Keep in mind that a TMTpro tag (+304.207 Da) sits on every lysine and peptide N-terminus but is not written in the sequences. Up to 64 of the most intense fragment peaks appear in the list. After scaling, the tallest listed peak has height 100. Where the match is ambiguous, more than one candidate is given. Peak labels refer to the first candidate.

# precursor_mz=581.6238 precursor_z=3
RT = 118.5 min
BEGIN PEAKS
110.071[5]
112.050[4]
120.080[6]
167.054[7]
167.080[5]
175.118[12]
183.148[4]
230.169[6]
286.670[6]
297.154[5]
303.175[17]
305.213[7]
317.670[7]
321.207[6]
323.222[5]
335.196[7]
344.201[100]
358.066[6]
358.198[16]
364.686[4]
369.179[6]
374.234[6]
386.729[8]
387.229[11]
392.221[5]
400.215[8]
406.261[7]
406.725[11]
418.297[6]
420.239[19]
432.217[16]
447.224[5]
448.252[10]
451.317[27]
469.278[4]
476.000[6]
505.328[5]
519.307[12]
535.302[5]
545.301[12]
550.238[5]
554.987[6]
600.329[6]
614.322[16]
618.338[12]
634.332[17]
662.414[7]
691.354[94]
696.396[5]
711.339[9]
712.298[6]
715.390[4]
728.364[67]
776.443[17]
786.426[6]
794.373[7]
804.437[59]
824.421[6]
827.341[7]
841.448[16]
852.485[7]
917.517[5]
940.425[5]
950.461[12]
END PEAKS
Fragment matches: 175.118 (y1), 303.175 (y2), 432.217 (y3), 545.301 (y4), 712.298 (y5), 420.239 (b1), 519.307 (b2), 634.332 (b3), 691.354 (b4), 804.437 (b5), 917.517 (b6), 614.322 (y5-H3PO4), 728.364 (y6-H3PO4), 364.686 (y6-H3PO4^2), 841.448 (y7-H3PO4), 786.426 (b5-H2O), 776.443 (a5), 305.213 (cleaved tag)
Hits: {"DVDGLLNS[+79.9663]LEQR": "99%"}
Precursor error: -4.4 ppm | Share of listed intensity explained: 49% | Bonds covered: 11 of 11 | Neutral mass: 1741.850 Da | Order not shown by the fragments: none

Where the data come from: Conditions of this sample: fraction: 5. The enzyme used for digestion was trypsin. Fragmentation = HCD.